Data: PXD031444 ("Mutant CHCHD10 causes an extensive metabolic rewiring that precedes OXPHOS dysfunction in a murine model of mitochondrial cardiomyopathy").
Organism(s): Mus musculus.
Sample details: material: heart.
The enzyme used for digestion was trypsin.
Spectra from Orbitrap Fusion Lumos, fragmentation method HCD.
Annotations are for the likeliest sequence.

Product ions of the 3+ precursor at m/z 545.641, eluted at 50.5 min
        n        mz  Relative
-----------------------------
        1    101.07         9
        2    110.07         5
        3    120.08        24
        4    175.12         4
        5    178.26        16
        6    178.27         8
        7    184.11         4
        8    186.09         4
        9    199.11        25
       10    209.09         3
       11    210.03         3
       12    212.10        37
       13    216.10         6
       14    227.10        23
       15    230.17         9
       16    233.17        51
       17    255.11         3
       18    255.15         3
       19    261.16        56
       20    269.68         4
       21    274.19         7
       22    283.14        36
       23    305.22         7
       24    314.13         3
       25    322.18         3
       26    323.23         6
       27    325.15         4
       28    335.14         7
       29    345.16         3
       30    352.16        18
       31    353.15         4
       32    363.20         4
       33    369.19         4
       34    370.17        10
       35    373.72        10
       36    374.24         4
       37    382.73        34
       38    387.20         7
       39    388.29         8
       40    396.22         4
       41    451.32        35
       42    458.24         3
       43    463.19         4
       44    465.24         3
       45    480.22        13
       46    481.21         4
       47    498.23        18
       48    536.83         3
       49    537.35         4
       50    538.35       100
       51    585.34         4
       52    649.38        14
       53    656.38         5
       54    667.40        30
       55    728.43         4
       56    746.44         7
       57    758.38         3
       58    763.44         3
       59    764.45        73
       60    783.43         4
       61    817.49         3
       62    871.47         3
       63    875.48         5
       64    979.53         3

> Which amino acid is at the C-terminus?
Residue: lysine (K).

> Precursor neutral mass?
It comes to 1633.901 Da, via (m/z − 1.00728) × 3.

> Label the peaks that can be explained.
{"immonium Q": 101.07, "immonium F": 120.08, "PN-28 internal": 184.11, "NA internal": 186.09, "PE-28 internal": 199.11, "PE-18 internal": 209.09, "PN internal": 212.10, "SQ internal": 216.10, "PE internal": 227.10, "a2": 233.17, "b2": 261.16, "y2(2+)": 269.68, "PNA internal": 283.14, "tag ion": 305.22, "PES internal": 314.13, "PNAS internal": 370.17, "y4-18(2+)": 373.72, "b3": 374.24, "y4(2+)": 382.73, "IPNA internal": 396.22, "y1": 451.32, "PNASQ internal": 498.23, "y2": 538.35, "b5": 585.34, "y3-18": 649.38, "b6": 656.38, "y3": 667.40, "y4-18": 746.44, "y4": 764.45, "b8": 871.47, "y5-17": 875.48, "y6": 979.53}

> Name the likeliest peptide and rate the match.
* FLIPNASQPESK[TMTpro] - 99%

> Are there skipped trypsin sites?
No missed cleavages.

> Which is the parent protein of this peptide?
14-3-3 protein zeta/delta (Ywhaz, P63101), residues 104 to 115.

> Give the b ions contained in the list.
b2, b3, b5, b6 and b8.

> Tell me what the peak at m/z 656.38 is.
The annotation at m/z 656.38 is b6, which stands for the first 6 residues (FLIPNA), charge 1+.